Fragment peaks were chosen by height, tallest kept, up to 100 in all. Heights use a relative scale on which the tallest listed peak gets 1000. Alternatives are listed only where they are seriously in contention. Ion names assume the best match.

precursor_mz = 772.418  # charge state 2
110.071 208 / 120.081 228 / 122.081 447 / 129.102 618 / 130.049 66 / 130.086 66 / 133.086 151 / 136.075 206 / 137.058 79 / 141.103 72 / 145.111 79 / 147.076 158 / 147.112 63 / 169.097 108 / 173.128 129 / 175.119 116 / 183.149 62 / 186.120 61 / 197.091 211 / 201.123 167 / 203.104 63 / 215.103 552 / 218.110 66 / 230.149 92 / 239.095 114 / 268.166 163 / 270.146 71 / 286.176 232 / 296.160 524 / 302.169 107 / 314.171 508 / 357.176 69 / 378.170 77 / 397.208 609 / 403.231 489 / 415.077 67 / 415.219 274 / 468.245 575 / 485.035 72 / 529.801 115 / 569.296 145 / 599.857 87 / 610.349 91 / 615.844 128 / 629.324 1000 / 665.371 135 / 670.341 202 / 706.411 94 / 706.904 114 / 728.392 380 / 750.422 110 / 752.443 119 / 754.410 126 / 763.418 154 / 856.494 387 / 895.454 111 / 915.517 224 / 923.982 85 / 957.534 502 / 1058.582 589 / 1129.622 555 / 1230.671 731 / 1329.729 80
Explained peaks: y3 (403.231), y5 (629.324), y6 (728.392), y7 (856.494), y8 (957.534), y9 (1058.582), y9^2 (529.801), y10 (1129.622), y11 (1230.671), y11^2 (615.844), y12 (1329.729), y12^2 (665.371), b2 (215.103), b3 (314.171), b4 (415.219), b9 (915.517), y13-H2O^2 (706.904), b2-H2O (197.091), b3-H2O (296.160), b4-H2O (397.208), b5-H2O (468.245), b6-H2O (569.296), b7-H2O (670.341), a3 (286.176), precursor-H2O^2 (763.418), int(TV-CO) (173.128), int(TV) (201.123), int(TT) (203.104), int(TK) (230.149), int(TVT) (302.169)
ID: [+42.0106]-ATVTATTKVPEIRD [99%]
Mods: acetylation on the N-terminus | Molecular formula: C66H114N18O24 | Bond coverage: 9 of 13 | Source protein: RuvB-like 2 (RUVBL2, Q9Y230) | Position in protein: 2-15 | Neutral mass: 1542.821 Da

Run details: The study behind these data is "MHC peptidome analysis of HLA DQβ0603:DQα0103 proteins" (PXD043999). Material from Homo sapiens was analysed. Sample conditions: material: EBV-transformed B cell line, HLA-DQ peptidome. The samples were not digested with a protease. Precursors were fragmented using HCD; instrument: Q Exactive.